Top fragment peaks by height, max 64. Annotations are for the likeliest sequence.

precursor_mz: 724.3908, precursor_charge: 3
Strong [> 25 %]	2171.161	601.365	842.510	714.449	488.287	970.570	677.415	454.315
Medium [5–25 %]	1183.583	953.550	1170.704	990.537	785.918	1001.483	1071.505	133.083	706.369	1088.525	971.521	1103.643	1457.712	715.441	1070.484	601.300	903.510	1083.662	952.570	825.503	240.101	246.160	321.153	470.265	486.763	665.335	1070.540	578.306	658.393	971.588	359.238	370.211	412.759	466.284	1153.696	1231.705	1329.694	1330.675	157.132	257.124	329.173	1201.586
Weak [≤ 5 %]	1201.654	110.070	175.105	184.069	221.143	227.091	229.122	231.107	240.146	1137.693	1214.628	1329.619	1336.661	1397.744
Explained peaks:
m/z 2171.161: prec
m/z 601.365: y5
m/z 842.510: y7
m/z 714.449: y6
m/z 488.287: y4
m/z 970.570: y8
m/z 677.415: b7-H3PO4
m/z 454.315: b4
m/z 1183.583: b11-H2O
m/z 953.550: y8-NH3
m/z 1170.704: y10
m/z 990.537: b10-H3PO4
m/z 785.918: b14²⁺
m/z 1001.483: b9
m/z 1071.505: b10-NH3
m/z 1088.525: b10
m/z 1457.712: b13
m/z 1070.484: b10-H2O
m/z 601.300: b11²⁺
m/z 903.510: b9-H3PO4
m/z 1083.662: y9
m/z 952.570: y8-H2O
m/z 246.160: y2
m/z 470.265: y4-H2O
m/z 665.335: b12²⁺
m/z 359.238: y3
m/z 370.211: int LQQ
m/z 412.759: y7-H2O²⁺
m/z 157.132: a2
m/z 257.124: int QQ
m/z 1201.586: b11
Interpretation: LAIRPGS[+79.9663]PESLQQLIEIAR
Chance of being right: 99%
Precursor mass error: -0.3 ppm; Explained intensity: 74%; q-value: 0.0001; Precursor neutral mass: 2170.151 Da; Order not fixed by the main ion series: L1-R4, P5-E9, A18-R19

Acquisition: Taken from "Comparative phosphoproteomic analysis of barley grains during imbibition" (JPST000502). Recorded for this sample: organism: Hordeum vulgare; strain: Golden Promise; material: embryo; extract: phosphopeptide enrichment (HAMMOC, titania). The protein sample was treated with trypsin for digestion. The measurements were made on TripleTOF 5600.